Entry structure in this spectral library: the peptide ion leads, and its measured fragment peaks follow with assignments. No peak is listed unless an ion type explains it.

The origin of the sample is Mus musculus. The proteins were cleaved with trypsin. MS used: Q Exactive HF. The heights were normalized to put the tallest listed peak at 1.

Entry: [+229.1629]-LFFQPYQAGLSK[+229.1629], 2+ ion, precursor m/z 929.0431
1. 101.072=0.04 <Imm-Q>
2. 120.081=0.08 <Imm-F>
3. 136.076=0.05 <Imm-Y>
4. 230.171=1.00 <tag ion>
5. 233.129=0.07 <int(PY-CO)>
6. 261.124=0.05 <int(PY)>
7. 267.149=0.03 <int(FF-CO)>
8. 276.134=0.02 <int(FQ)>
9. 292.129=0.03 <int(YQ)>
10. 295.145=0.02 <int(FF)>
11. 315.260=0.26 <a1>
12. 343.255=0.50 <b1>
13. 358.266=0.04 <y1-H2O>
14. 376.276=0.17 <y1>
15. 389.182=0.11 <int(QPY)>
16. 460.219=0.02 <int(PYQA)>
17. 462.329=0.11 <a2>
18. 463.307=0.21 <y2>
19. 490.324=0.48 <b2>
20. 517.242=0.02 <int(QPYQ)>
21. 576.393=0.07 <y3>
22. 602.331=0.02 <y9-NH3^2>
23. 609.398=0.14 <a3>
24. 633.415=0.18 <y4>
25. 637.392=0.29 <b3>
26. 704.452=0.18 <y5>
27. 737.457=0.13 <a4>
28. 765.452=0.28 <b4>
29. 815.485=0.05 <y6-NH3>
30. 832.511=0.06 <y6>
31. 995.576=0.04 <y7>
32. 997.575=0.02 <a6>
33. 1025.571=0.03 <b6>
34. 1092.628=0.19 <y8>
35. 1153.629=0.03 <b7>
36. 1203.665=0.03 <y9-NH3>
Match confidence: very high

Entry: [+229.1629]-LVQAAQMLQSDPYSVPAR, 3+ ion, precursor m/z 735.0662
1. 101.072=0.22 <Imm-Q>
2. 104.053=0.16 <Imm-M>
3. 115.087=0.04 <int(AA-CO)>
4. 136.076=0.08 <Imm-Y>
5. 141.102=0.05 <int(PA-CO)>
6. 143.082=0.04 <int(AA)>
7. 158.093=0.03 <y1-NH3>
8. 169.098=0.06 <int(PA)>
9. 175.119=0.24 <y1>
10. 200.103=0.08 <int(QA)>
11. 216.098=0.02 <int(QS)>
12. 229.130=0.03 <y2-NH3>
13. 230.170=0.20 <tag ion>
14. 233.129=0.13 <int(PY-CO)>
15. 242.150=0.05 <int(LQ)>
16. 261.124=0.07 <int(PY)>
17. 271.141=0.03 <int(QAA)>
18. 313.114=0.04 <int(QSD-H2O)>
19. 315.259=0.08 <a1>
20. 326.182=0.24 <y3-NH3>
21. 330.145=0.15 <int(PYS-H2O)>
22. 331.124=0.03 <int(QSD)>
23. 343.209=0.36 <y3>
24. 343.254=0.19 <b1>
25. 348.155=0.11 <int(PYS)>
26. 414.327=0.03 <a2>
27. 442.278=0.05 <y4>
28. 442.323=0.23 <b2>
29. 529.310=0.12 <y5>
30. 542.388=0.04 <a3>
31. 570.382=0.50 <b3>
32. 613.425=0.07 <a4>
33. 641.419=0.64 <b4>
34. 684.462=0.04 <a5>
35. 692.373=0.07 <y6>
36. 712.457=0.46 <b5>
37. 771.415=0.03 <y7-H2O>
38. 772.403=0.03 <y7-NH3>
39. 789.427=1.00 <y7>
40. 812.521=0.09 <a6>
41. 840.516=0.56 <b6>
42. 904.452=0.03 <y8>
43. 971.557=0.14 <b7>
44. 991.487=0.07 <y9>
45. 1084.638=0.03 <b8>
46. 1119.545=0.06 <y10>
47. 1232.625=0.03 <y11>
Match confidence: very high

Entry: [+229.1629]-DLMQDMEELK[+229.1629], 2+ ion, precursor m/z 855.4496
1. 101.071=0.02 <Imm-Q>
2. 102.056=0.05 <Imm-E>
3. 104.053=0.05 <Imm-M>
4. 230.171=0.95 <tag ion>
5. 244.093=0.04 <int(QD)>
6. 259.092=0.02 <int(EE)>
7. 261.090=0.04 <int(ME)>
8. 345.197=1.00 <b1>
9. 375.133=0.06 <int(MQD)>
10. 376.117=0.02 <int(DME)>
11. 376.276=0.54 <y1>
12. 430.287=0.27 <a2>
13. 458.282=0.49 <b2>
14. 489.361=0.23 <y2>
15. 561.329=0.08 <a3>
16. 589.323=0.29 <b3>
17. 600.393=0.04 <y3-H2O>
18. 618.404=0.19 <y3>
19. 689.383=0.04 <a4>
20. 717.381=0.13 <b4>
21. 747.448=0.10 <y4>
22. 815.387=0.03 <b5-NH3>
23. 832.409=0.54 <b5>
24. 878.489=0.18 <y5>
25. 963.445=0.11 <b6>
26. 993.512=0.08 <y6>
27. 1092.494=0.17 <b7>
28. 1104.548=0.04 <y7-NH3>
29. 1121.570=0.06 <y7>
30. 1221.534=0.12 <b8>
31. 1252.605=0.04 <y8>
Match confidence: very high

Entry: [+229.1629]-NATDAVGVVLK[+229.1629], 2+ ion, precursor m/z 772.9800
1. 230.170=1.00 <tag ion>
2. 256.165=0.04 <int(VGV)>
3. 316.219=0.06 <a1>
4. 344.213=0.25 <b1>
5. 376.276=0.58 <y1>
6. 387.256=0.09 <a2>
7. 415.251=0.16 <b2>
8. 489.360=0.26 <y2>
9. 516.299=0.08 <b3>
10. 588.430=0.15 <y3>
11. 631.326=0.56 <b4>
12. 687.499=0.04 <y4>
13. 702.362=0.28 <b5>
14. 744.519=0.17 <y5>
15. 801.432=0.15 <b6>
16. 843.587=0.05 <y6>
17. 858.454=0.29 <b7>
18. 914.625=0.10 <y7>
19. 929.530=0.05 <a8>
20. 957.522=0.17 <b8>
21. 1056.592=0.09 <b9>
Match confidence: very high